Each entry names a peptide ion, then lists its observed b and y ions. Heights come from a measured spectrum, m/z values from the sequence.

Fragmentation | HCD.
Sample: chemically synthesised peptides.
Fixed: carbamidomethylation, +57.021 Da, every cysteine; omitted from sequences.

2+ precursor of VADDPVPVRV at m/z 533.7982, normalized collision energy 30
{666.430, 100} <y6>
{470.309, 47} <y4>
{171.113, 39} <b2>
{896.484, 39} <y8>
{401.167, 20} <b4>
{967.521, 16} <y9>
{286.140, 14} <b3>
{333.719, 14} <y6++>
{781.457, 14} <y7>
{498.219, 7} <b5>
{569.377, 6} <y5>
{118.086, 5} <y1>
{597.288, 5} <b6>
{274.187, 2} <y2>
{391.232, 2} <y7++>

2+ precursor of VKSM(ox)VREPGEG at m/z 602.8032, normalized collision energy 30
{977.436, 100} <y9>
{553.269, 64} <y10++>
{228.171, 33} <b2>
{565.287, 28} <b10++>
{359.156, 17} <y4>
{644.300, 12} <y6>
{846.450, 12} <b7>
{743.368, 9} <y7>
{890.404, 8} <y8>
{315.203, 5} <b3>
{500.766, 4} <b9++>
{462.238, 3} <b4>
{561.307, 3} <b5>
{1000.524, 3} <b9>
{423.729, 2} <b7++>
{472.255, 2} <b8++>
{1105.531, 2} <y10>

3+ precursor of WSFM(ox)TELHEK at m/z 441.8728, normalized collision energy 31
{207.111, 100} <y3++>
{756.389, 76} <y6>
{526.298, 64} <y4>
{413.214, 63} <y3>
{655.341, 37} <y5>
{903.424, 33} <y7>
{276.155, 31} <y2>
{147.113, 21} <y1>
{452.216, 21} <y7++>
{525.750, 19} <y8++>
{569.266, 18} <y9++>
{263.653, 16} <y4++>
{274.119, 9} <b2>
{378.698, 6} <y6++>
{421.187, 3} <b3>
{568.222, 2} <b4>

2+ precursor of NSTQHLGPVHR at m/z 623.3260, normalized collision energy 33
{565.320, 100} <y5>
{678.405, 56} <y6>
{815.464, 52} <y7>
{175.119, 34} <y1>
{568.247, 23} <b5>
{508.299, 18} <y4>
{681.331, 18} <b6>
{943.522, 16} <y8>
{202.082, 14} <b2>
{408.235, 14} <y7++>
{522.789, 14} <y9++>
{312.178, 10} <y2>
{738.353, 6} <b7>
{934.474, 5} <b9>
{1044.570, 5} <y9>
{1071.533, 5} <b10>
{303.130, 3} <b3>
{431.188, 3} <b4>
{472.265, 3} <y8++>
{411.246, 2} <y3>

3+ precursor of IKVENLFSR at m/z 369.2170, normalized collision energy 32
{409.219, 100} <y3>
{262.151, 75} <y2>
{175.119, 30} <y1>
{522.303, 16} <y4>
{765.389, 11} <y6>
{584.340, 8} <b5>
{242.186, 7} <b2>
{470.297, 7} <b4>
{636.346, 7} <y5>
{864.457, 7} <y7>
{341.255, 5} <b3>
{496.780, 3} <y8++>
{205.113, 2} <y3++>
{697.424, 2} <b6>
{261.655, 1} <y4++>

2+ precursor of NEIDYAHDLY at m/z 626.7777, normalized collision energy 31
{244.093, 100} <b2>
{182.081, 43} <y1>
{896.378, 32} <y7>
{547.251, 31} <y4>
{1009.463, 27} <y8>
{357.177, 23} <b3>
{618.288, 14} <y5>
{781.352, 11} <y6>
{472.204, 3} <b4>
{479.699, 3} <b8++>
{1071.474, 3} <b9>
{505.235, 2} <y8++>
{1138.505, 2} <y9>

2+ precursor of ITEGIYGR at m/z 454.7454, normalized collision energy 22
{694.352, 100} <y6>
{795.400, 52} <y7>
{565.309, 44} <y5>
{215.139, 38} <b2>
{395.204, 19} <y3>
{398.203, 12} <y7++>
{232.140, 6} <y2>
{401.203, 6} <b4>
{508.288, 5} <y4>
{514.287, 2} <b5>
{347.680, 1} <y6++>